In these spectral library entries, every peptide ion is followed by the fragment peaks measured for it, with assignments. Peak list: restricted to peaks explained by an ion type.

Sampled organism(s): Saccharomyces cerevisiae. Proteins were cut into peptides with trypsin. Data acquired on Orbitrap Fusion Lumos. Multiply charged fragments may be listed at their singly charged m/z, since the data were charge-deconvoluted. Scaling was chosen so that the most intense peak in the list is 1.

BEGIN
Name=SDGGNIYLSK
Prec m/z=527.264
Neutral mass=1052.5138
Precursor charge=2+
Mass	INTENSITY	assignment
185.056	0.02	b2-H2O
200.140	0.02	NI-CO internal
201.124	0.02	LS internal
203.067	0.37	b2
216.135	0.07	y2-H2O
228.135	0.03	NI internal
229.094	0.07	GGN internal
230.078	0.02	DGG internal
234.145	0.42	y2
242.078	0.03	b3-H2O
249.160	0.04	IY-CO internal
260.088	0.06	b3
277.155	0.05	IY internal
285.156	0.02	GNI internal
299.099	0.05	b4-H2O
329.219	0.02	y3-H2O
342.178	0.08	GGNI internal
344.121	0.03	DGGN internal
347.230	0.30	y3
364.188	0.02	YLS internal
391.199	0.03	NIY internal
413.143	0.05	b5-H2O
414.126	0.06	b5-NH3
431.153	0.03	b5
492.283	0.03	y4-H2O
510.293	0.48	y4
544.237	0.03	b6
623.378	0.18	y5
689.291	0.02	b7-H2O
720.394	0.02	y6-NH3
737.420	0.14	y6
777.415	0.01	y7-NH3
794.442	0.19	y7
833.453	0.03	y8-H2O
834.438	0.03	y8-NH3
851.464	1.00	y8
948.481	0.04	y9-H2O
949.471	0.01	y9-NH3
966.490	0.16	y9
END
Confidence: 99%

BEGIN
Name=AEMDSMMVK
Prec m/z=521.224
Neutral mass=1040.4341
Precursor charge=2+
Mass	INTENSITY	assignment
201.087	0.39	b2
246.124	0.06	y4-NH3(2+)
246.181	0.14	y2
334.107	0.12	MDS internal
350.121	0.04	SMM internal
377.223	0.12	y3
465.148	0.14	MDSM internal
508.263	0.06	y4
595.295	0.27	y5
692.313	0.02	y6-H2O
710.323	0.47	y6
823.352	0.03	y7-H2O
841.363	1.00	y7
952.395	0.06	y8-H2O
970.406	0.06	y8
END
Confidence: 99%